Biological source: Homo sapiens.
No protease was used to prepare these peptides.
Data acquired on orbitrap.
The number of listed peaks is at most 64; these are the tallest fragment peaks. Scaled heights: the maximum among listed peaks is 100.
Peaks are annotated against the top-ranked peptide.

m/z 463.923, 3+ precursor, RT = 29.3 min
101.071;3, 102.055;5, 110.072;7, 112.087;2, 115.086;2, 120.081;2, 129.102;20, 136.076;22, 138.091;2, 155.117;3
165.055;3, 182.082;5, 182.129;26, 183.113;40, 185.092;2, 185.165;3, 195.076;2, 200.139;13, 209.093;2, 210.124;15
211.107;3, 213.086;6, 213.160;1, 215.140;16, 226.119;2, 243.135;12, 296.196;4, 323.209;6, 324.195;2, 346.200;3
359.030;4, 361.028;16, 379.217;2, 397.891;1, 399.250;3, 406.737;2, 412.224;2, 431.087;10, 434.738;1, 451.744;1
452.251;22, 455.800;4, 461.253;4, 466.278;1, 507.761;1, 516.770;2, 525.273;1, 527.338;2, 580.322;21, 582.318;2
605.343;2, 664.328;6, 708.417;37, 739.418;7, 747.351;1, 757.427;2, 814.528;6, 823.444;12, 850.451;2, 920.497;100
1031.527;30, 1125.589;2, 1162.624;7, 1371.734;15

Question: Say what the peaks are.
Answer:
m/z 101.071: a1
m/z 102.055: E immonium
m/z 112.087: R-NH3 immonium
m/z 136.076: Y immonium
m/z 182.082: y1
m/z 185.092: int. PD-CO
m/z 185.165: int. VI-CO
m/z 200.139: a2
m/z 210.124: b2-H2O
m/z 211.107: b2-NH3
m/z 213.086: int. PD
m/z 213.160: int. VI
m/z 215.140: int. IE-CO
m/z 243.135: int. IE
m/z 323.209: b3-H2O
m/z 324.195: b3-NH3
m/z 346.200: y5-NH3²⁺
m/z 399.250: int. KNR
m/z 412.224: y6²⁺
m/z 451.744: y7-H2O²⁺
m/z 452.251: b4-H2O
m/z 466.278: y3
m/z 525.273: y8²⁺
m/z 580.322: y4
m/z 664.328: b6-H2O
m/z 708.417: y5
m/z 739.418: int. PDKNRK
m/z 823.444: y6
m/z 920.497: y7
m/z 1031.527: y8-H2O
m/z 1162.624: y9

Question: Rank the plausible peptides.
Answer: QVIEPDKNRKY, 99%

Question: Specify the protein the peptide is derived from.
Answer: Zinc finger CCCH domain-containing protein 7A (ZC3H7A, Q8IWR0), residues 720 to 730.

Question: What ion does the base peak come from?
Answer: That's y7 at m/z 920.497, in other words the last 7 residues (PDKNRKY), charge 1+.

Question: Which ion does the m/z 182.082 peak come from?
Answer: m/z 182.082, ion y1, the last residue (Y), charge 1+.

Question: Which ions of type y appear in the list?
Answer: y1, y3, y4, y5, y6, y7, y8 and y9.